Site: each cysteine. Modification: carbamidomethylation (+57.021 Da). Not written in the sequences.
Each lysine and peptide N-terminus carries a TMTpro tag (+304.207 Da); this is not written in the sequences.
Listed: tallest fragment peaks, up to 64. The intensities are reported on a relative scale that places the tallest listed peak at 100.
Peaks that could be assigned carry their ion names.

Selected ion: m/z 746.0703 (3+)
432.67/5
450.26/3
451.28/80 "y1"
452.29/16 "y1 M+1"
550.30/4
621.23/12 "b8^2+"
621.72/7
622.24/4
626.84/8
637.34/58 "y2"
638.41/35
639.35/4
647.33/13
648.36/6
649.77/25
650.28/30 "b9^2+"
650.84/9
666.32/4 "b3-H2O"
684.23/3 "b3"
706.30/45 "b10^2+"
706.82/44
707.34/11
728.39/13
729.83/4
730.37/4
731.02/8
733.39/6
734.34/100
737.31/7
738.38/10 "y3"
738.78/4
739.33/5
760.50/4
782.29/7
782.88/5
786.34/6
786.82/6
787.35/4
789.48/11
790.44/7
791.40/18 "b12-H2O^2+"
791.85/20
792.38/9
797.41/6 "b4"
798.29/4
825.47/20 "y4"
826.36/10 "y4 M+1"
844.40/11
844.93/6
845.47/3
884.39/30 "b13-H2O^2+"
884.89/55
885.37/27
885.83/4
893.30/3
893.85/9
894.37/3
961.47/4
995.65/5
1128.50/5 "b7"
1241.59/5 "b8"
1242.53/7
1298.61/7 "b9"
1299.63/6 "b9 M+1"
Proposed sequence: ESYITDDIGISTWK
How sure: very high, 99%
Not ruled out: none
Mods: only the fixed ones | Formula: C89[13C]14H160N18[15N]4O32 | Calculated monoisotopic mass: 2235.1920 Da | Precursor mass error: -1.3 ppm | Bond coverage: 9 of 13 | Protein's organism: Homo sapiens

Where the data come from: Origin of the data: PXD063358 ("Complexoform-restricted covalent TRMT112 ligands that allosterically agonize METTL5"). The sample was prepared from Homo sapiens. The peptides result from digestion with trypsin. Precursors were fragmented using CID. Fragment tolerance: 0.5 m/z.